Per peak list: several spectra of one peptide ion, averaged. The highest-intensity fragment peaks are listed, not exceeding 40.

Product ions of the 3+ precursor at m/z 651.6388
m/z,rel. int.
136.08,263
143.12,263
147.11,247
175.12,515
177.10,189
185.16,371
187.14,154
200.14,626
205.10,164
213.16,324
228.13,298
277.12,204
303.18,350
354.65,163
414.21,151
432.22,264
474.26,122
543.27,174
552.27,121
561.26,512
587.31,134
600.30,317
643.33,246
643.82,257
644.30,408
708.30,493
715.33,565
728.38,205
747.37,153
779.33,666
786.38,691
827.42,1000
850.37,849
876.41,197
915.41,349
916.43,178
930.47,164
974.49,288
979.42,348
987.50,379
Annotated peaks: y1 at 175.12 | y2 at 303.18 | y3 at 432.22 | y4 at 561.26 | y5 at 708.30 | y5++ at 354.65 | y6 at 779.33 | y7 at 850.37 | y8 at 979.42 | b2 at 228.13 | b8 at 827.42 | b8++ at 414.21 | b9 at 974.49 | b10++ at 552.27 | y5-CH4SO at 644.30 | y6-CH4SO at 715.33 | y7-CH4SO at 786.38 | y8-CH4SO at 915.41 | a2 at 200.14 | int. GF-CO at 177.10 | int. GF at 205.10 | int. FE at 277.12 | y8-CH4SO isotope at 916.43
Peptide call: NIKVDEAGFEAAM(ox)EEQR 0.99
Mods: oxidation on M13; Molecular formula: C81H129N23O31S; Share of listed intensity explained: 70%; Backbone bonds with an ion: 10 of 16; Taxon: Escherichia coli; Residues whose order the peaks leave open: N1-I2, K3-G8

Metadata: Sample species: Escherichia coli. Fragmentation | HCD.